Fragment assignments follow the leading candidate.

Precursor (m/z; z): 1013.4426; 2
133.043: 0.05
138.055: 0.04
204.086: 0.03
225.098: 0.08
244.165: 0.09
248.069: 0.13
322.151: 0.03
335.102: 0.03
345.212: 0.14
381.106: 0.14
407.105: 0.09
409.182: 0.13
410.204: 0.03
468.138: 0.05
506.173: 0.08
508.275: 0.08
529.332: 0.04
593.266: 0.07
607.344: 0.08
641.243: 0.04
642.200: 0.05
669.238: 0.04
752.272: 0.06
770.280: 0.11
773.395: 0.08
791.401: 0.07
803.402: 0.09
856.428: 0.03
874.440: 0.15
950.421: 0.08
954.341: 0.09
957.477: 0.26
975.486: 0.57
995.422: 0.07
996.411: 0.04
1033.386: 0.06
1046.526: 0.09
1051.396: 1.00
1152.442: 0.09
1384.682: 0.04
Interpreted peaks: 1051.396 y10 | 975.486 b10 | 957.477 b10-H2O | 874.440 b9 | 381.106 y3 | 248.069 SC[+57.0215] internal | 409.182 b4 | 954.341 y9 | 803.402 b8 | 1152.442 y11 | 225.098 HS internal | 593.266 b6 | 1033.386 y10-H2O | 468.138 y4 | 133.043 imm(C(cam)) | 642.200 y6 | 1384.682 b14 | 410.204 PPSQ internal | 335.102 SSC[+57.0215] internal | 322.151 b3 | 856.428 b9-H2O
Leading candidate: SPHSPSPIATPPSQSSSC[+57.0215]SD
Reliability: very high
PTMs: carbamidomethylation on C18
Bonds covered: 10 of 19
Protein: Bcl-2-associated transcription factor 1 (BCLAF1, Q9NYF8)
Residues: 225-244
Taxon: Homo sapiens
Observed mass: 2024.871 Da
Residues whose order the peaks leave open: S1-H3, P5-S6, P7-I8, P12-Q14, C18-D20

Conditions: This one is from Homo sapiens. Experimental condition: method: strong cation exchange fractionation; extract: strong cation exchange peptide fraction; fraction: SCX fraction 3. The fragments were produced by HCD.